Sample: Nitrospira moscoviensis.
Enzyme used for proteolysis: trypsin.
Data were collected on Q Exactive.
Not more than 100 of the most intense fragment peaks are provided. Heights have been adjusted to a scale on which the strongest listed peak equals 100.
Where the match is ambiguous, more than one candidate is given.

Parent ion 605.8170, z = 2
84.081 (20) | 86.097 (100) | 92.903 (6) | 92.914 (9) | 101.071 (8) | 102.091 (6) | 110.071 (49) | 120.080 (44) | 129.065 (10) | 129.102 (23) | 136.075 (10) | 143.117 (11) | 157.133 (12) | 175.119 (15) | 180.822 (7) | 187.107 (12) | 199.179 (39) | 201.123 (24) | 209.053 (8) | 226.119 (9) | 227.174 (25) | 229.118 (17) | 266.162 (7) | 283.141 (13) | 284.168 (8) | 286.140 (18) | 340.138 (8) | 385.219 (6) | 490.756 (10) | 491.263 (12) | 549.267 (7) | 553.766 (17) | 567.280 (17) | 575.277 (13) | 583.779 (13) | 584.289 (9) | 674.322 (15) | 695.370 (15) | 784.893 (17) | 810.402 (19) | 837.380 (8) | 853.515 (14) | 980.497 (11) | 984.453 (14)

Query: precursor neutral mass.
1209.619 Da, which is the difference m/z − 1.00728 multiplied by 2.

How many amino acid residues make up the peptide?
10 amino acid residues.

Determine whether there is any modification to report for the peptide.
No reportable modification.

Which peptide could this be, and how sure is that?
1. ILFYTGMTHK (99%)

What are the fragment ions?
y2 284.17
y3 385.22
y6 674.32
y7 837.38
y8 984.45
y9 2+ 549.27
b2 227.17
b6 695.37
y1-H2O 129.10
a2 199.18
K-NH3 immonium 84.08
L/I immonium 86.10
H immonium 110.07
F immonium 120.08
Y immonium 136.08